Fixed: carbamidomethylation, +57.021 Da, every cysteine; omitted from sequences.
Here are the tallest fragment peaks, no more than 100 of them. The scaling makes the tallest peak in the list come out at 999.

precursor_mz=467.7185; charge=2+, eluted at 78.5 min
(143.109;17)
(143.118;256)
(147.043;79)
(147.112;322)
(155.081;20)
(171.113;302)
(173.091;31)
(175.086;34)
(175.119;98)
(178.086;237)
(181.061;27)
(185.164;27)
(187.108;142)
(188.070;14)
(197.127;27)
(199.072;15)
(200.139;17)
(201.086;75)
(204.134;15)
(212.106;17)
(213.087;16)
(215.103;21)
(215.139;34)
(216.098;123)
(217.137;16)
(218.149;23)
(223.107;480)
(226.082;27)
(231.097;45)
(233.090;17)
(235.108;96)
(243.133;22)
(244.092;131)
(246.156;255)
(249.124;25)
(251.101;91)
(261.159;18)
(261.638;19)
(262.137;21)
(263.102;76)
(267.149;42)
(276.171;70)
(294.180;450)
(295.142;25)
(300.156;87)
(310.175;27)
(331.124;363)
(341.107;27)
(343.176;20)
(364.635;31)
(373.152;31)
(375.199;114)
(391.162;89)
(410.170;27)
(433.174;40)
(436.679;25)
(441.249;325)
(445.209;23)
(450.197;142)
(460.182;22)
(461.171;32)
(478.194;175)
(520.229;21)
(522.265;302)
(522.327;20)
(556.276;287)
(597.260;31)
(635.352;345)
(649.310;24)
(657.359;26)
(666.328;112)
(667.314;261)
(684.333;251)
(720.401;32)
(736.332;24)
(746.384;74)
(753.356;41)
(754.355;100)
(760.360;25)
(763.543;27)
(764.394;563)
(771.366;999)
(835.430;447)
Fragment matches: y1 +K 147.112 | y2 +F 294.180 | y3 +F 441.249 | y4 +D 556.276 | y5 +Q 684.333 | y6 +S 771.366 | b2 +YS 251.101 | y2-H2O 276.171 | y5-H2O 666.328 | y5-NH3 667.314 | y6-H2O 753.356 | b2-H2O 233.090 | a2 223.107 | internal-SQD 331.124 | internal-QDF 391.162 | internal-DFF 410.170 | internal-SQDF 478.194
What it could be:
* YSQDFFK [99%]
PTMs: none
Precursor error: -0.8 ppm
Matched intensity: 46%
Cleavages seen: 6 of 6
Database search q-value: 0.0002
Observed mass: 933.422 Da
Order not shown by the fragments: none
Likely interfering peptide: VAELFEAR, charge 2, m/z 467.75; its peaks: b2 171.113 | y1 175.119 | y2 246.156 | b3 300.156 | y3 375.199 | y4 522.265 | y5 635.352 | y6 764.394 | y7 835.430

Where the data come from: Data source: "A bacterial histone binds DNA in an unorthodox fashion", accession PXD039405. Experimental condition: organism: Bdellovibrio bacteriovorus; material: cells; extract: whole cell extract; method: Q Exactive, HCD, 120 min gradient. Protein digestion was performed with trypsin. Fragmentation was carried out by HCD.